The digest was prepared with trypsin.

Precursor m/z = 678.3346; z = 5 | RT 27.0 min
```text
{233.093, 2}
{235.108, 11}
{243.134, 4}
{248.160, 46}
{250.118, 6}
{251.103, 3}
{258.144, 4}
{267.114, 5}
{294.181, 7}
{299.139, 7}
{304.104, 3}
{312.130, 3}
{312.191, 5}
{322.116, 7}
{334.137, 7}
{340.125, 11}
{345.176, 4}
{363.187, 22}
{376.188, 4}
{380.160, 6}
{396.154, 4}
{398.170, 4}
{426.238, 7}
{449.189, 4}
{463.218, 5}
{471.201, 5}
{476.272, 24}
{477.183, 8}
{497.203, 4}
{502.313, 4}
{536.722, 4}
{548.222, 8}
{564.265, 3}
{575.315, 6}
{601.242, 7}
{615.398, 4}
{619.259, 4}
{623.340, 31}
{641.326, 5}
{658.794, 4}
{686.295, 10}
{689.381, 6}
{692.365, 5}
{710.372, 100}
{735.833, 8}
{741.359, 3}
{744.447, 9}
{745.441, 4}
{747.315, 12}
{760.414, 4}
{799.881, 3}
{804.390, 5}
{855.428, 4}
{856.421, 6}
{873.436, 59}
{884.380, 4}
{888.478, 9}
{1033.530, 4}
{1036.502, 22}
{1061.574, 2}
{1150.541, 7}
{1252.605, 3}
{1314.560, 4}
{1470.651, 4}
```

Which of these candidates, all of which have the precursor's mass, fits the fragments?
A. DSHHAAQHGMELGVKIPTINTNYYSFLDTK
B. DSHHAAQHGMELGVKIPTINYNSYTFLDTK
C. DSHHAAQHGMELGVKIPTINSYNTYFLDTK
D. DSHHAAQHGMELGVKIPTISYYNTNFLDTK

A, DSHHAAQHGMELGVKIPTINTNYYSFLDTK.

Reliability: firm, 99%
Fragment annotation:
- internal YS-H2O, 233.09
- internal SF, 235.11
- internal EL, 243.13
- y2, 248.16
- internal YS, 251.10
- internal IPT-H2O, 294.18
- a3, 312.13
- internal IPT, 312.19
- b3-H2O, 322.12
- b3, 340.13
- y3-H2O, 345.18
- y3, 363.19
- internal FLD, 376.19
- internal YSF-H2O, 380.16
- internal YSF, 398.17
- internal PTIN, 426.24
- a4, 449.19
- internal SFLD, 463.22
- b9++, 471.20
- y4, 476.27
- b4, 477.18
- b10++, 536.72
- b5, 548.22
- b11++, 601.24
- b6, 619.26
- y5, 623.34
- internal PTINTN, 641.33
- b13++, 686.30
- y6-H2O, 692.37
- y6, 710.37
- b14++, 735.83
- b7, 747.32
- b15++, 799.88
- y7-H2O, 855.43
- b16++, 856.42
- y7, 873.44
- b8, 884.38
- y8, 1036.50
- y9, 1150.54
- b12, 1314.56
- b14, 1470.65